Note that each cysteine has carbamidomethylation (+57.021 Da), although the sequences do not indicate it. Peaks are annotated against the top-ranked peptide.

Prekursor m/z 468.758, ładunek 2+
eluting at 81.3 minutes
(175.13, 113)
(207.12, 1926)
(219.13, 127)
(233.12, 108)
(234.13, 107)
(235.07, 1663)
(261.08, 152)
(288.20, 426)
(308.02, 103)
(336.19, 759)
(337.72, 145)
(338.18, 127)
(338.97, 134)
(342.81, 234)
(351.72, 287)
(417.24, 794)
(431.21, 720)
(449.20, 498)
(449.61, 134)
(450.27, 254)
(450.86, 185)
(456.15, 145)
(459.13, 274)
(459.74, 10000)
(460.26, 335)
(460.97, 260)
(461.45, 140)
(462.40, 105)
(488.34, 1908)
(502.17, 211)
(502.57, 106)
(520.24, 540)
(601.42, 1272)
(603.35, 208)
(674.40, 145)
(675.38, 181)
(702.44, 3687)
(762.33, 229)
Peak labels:
- 175.13: y1
- 288.20: y2
- 417.24: y3
- 488.34: y4
- 601.42: y5
- 702.44: y6
- 351.72: y6(2+)
- 235.07: b2
- 336.19: b3
- 449.20: b4
- 520.24: b5
- 762.33: b7
- 342.81: y6-H2O(2+)
- 431.21: b4-H2O
- 502.17: b5-H2O
- 207.12: a2
- 459.74: precursor-H2O(2+)
Shortlist:
- SFTLAELR (0.99)
Modifications: none; Chemical formula: C42H69N11O13; Monoisotopic mass: 935.5076 Da; Share of listed intensity explained: 88%; Backbone bonds with an ion: 6 of 7; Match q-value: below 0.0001; Protein: Sulfite oxidase (AB1Y20_000281, A0AB34K7F5); Neutral mass: 935.501 Da; Residues the ladder does not order: S1-F2

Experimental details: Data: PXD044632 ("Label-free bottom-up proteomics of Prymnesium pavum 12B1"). Sample: Prymnesium parvum. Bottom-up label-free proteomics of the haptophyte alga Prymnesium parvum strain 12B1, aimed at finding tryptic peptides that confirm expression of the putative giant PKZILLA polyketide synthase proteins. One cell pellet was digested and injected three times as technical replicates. Sample details: strain: 12B1; material: lyophilized cell pellet; extract: tryptic peptides (urea/SDS lysate). The digesting enzyme was trypsin. MS/MS on Orbitrap Fusion, fragmentation by CID. Fragment masses are of low resolution, good to about 0.5 m/z.